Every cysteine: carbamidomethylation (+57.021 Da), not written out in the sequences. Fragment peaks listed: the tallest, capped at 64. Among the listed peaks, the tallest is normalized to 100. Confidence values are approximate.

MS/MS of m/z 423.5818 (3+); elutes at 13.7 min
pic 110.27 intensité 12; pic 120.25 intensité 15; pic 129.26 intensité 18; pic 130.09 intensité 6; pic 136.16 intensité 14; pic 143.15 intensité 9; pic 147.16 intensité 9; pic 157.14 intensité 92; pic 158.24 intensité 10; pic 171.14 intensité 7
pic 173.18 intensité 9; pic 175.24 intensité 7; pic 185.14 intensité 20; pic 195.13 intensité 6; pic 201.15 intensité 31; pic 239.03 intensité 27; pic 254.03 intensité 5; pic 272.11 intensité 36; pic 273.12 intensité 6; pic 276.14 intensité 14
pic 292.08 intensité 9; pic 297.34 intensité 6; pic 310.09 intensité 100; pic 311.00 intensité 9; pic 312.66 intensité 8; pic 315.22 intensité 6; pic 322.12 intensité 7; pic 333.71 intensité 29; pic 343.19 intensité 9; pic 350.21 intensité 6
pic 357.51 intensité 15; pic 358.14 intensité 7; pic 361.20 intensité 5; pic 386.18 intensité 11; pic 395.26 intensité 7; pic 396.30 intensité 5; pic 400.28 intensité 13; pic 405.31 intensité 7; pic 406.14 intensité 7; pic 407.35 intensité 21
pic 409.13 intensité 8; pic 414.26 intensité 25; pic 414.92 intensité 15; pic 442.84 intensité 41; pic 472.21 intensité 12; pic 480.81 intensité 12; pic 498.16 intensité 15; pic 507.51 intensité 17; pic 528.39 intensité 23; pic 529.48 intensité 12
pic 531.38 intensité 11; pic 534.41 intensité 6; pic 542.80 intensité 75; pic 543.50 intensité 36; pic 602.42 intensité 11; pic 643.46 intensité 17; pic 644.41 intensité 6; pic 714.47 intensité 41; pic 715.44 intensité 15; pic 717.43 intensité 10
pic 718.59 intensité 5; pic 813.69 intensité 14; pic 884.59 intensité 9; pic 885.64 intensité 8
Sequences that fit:
* AIAEAVADKKPR 99%
Modified residues: none
Chemical formula: C55H97N17O17
Share of listed intensity explained: 40%
Measured neutral mass: 1267.724 Da
Stretches of unproven order: A1-I2
Interpreted peaks:
mz,ion
175.24,y1+
272.11,y2+
400.28,y3+
528.39,y4+
643.46,y5+
714.47,y6+
407.35,y7++
884.59,y8+
442.84,y8++
507.51,y9++
542.80,y10++
185.14,b2+
157.14,a2+ or y1-H2O+
644.41,y5+ iso1
715.44,y6+ iso1

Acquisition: The analysed material came from Methylorubrum extorquens PA1. Conditions of this sample: strain: PA1; material: bacterial cells. enzyme=trypsin. MS instrument: Orbitrap Fusion | fragmentation: HCD. Fragments were measured at unit resolution, so match them within 0.5 m/z.